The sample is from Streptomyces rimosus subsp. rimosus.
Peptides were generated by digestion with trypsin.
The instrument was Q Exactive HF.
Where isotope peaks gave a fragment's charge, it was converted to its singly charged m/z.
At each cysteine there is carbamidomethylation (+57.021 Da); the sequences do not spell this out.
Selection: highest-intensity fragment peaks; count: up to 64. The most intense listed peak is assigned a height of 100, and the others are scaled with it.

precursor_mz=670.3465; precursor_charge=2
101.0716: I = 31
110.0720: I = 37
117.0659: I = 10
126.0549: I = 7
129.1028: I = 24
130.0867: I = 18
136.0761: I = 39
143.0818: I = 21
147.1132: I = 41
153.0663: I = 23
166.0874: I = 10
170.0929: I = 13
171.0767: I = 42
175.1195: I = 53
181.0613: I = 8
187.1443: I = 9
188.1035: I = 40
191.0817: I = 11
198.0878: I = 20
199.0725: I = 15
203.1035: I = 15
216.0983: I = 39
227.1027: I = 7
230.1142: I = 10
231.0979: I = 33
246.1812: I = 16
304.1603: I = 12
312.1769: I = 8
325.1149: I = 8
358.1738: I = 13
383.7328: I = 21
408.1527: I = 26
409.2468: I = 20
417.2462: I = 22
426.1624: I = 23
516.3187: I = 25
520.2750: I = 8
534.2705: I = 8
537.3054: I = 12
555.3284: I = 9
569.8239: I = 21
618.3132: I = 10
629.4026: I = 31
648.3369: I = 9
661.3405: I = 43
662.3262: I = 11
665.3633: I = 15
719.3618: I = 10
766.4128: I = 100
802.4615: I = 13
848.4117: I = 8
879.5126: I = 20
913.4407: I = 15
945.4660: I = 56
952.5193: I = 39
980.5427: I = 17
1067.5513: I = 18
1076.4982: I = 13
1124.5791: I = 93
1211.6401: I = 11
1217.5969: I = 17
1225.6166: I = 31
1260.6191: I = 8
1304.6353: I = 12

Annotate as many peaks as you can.
101.0716	a1
129.1028	y1-H2O
130.0867	y1-NH3
136.0761	Y immonium
147.1132	y1
188.1035	a2
198.0878	b2-H2O
199.0725	b2-NH3
216.0983	b2
230.1142	internal TQ
246.1812	y2
358.1738	internal TQQ
409.2468	y3
520.2750	y4-NH3
537.3054	y4
648.3369	y5-NH3
661.3405	precursor-H2O^2+
665.3633	y5
766.4128	y6
913.4407	b9-H2O
980.5427	y8
1076.4982	b10-H2O
1211.6401	y11

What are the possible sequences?
QSGSTITQQYVK (99%)

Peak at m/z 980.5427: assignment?
m/z 980.5427 represents y8, namely the last 8 residues (TITQQYVK), charge 1+.